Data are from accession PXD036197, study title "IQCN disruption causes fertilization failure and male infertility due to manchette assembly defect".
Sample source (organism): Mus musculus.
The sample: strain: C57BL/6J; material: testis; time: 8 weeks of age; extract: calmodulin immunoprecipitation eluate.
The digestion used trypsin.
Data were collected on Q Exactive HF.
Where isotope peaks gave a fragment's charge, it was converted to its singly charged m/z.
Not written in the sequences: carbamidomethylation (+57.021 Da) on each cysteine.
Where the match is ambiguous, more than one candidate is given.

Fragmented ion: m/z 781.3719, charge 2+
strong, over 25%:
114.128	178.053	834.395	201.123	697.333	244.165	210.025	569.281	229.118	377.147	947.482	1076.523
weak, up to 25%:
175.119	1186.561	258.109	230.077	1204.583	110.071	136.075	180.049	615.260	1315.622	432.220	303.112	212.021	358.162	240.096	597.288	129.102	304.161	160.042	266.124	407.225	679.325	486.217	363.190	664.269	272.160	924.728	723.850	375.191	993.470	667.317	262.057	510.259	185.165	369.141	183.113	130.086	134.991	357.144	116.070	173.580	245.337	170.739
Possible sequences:
  DLEQELHQHQER | 0.99
Calculated monoisotopic mass: 1560.7281 Da
Measured neutral mass: 1560.729 Da
Fragment ions:
834.395: y6
201.123: a2
697.333: y5
569.281: y4
229.118: b2
947.482: y7
1076.523: y8
175.119: y1
1186.561: y9-18
258.109: int(EQ)
1204.583: y9
110.071: imm(H)
615.260: b5
1315.622: y10-18
432.220: y3
358.162: b3
240.096: int(EQ-18)
304.161: y2
266.124: int(HQ)
679.325: y5-18
486.217: b4
723.850: y11^2
993.470: b8
667.317: y10^2